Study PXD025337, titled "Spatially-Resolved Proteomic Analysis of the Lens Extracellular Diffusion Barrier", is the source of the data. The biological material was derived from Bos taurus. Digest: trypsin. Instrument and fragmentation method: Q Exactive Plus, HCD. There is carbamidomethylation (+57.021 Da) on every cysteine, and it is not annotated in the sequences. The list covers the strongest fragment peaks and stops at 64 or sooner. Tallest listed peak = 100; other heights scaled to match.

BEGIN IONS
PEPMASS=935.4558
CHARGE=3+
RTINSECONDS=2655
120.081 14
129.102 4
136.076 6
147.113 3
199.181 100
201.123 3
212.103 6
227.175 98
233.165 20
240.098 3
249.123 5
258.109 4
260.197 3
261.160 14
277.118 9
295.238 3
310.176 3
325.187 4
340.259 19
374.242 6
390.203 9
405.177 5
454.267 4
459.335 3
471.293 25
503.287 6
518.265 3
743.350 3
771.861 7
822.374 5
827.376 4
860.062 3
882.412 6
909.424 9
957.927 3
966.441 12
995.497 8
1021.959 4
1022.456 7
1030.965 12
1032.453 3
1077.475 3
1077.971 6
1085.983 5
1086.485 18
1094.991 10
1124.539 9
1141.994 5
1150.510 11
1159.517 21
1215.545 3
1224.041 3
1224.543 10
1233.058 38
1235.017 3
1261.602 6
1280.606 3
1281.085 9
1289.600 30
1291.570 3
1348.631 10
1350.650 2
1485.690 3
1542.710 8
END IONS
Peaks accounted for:
- y1 +K, 147.113
- y2 +L, 260.197
- y3 +N, 374.242
- y4 +P, 471.293
- y8, 882.412
- y9 +L, 995.497
- y10 +E, 1124.539
- y11 +H, 1261.602
- y12 +S, 1348.631
- y13 +H, 1485.690
- y13²⁺, 743.350
- y14 +G, 1542.710
- y14²⁺, 771.861
- y16²⁺ +FQ, 909.424
- y17²⁺ +N, 966.441
- y18²⁺ +E, 1030.965
- y19²⁺ +Q, 1094.991
- y20²⁺ +E, 1159.517
- y21²⁺ +F, 1233.058
- y21³⁺, 822.374
- y22²⁺ +I, 1289.600
- y22³⁺, 860.062
- b2 +II, 227.175
- b3 +I, 340.259
- y1-H2O, 129.102
- y4-NH3, 454.267
- y15-NH3²⁺, 827.376
- y17-NH3²⁺, 957.927
- y18-H2O²⁺, 1021.959
- y18-NH3²⁺, 1022.456
- y19-H2O²⁺, 1085.983
- y19-NH3²⁺, 1086.485
- y20-H2O²⁺, 1150.510
- y21-H2O²⁺, 1224.041
- y21-NH3²⁺, 1224.543
- y22-NH3²⁺, 1281.085
- a2, 199.181
- int(PN), 212.103
- int(IF-CO), 233.165
- int(EQ-H2O), 240.098
- int(FE-CO), 249.123
- int(EQ), 258.109
- int(IF), 261.160
- int(FE), 277.118
- int(PNL), 325.187
- int(IFE), 390.203
- int(FEQ), 405.177
- int(IIFE), 503.287
- int(IFEQ), 518.265
- imm F, 120.081
What it could be:
#1 IIIFEQENFQGHSHELN[Ammonia-loss]GPCPNLK, 0.70
Neutral mass: 2803.346 Da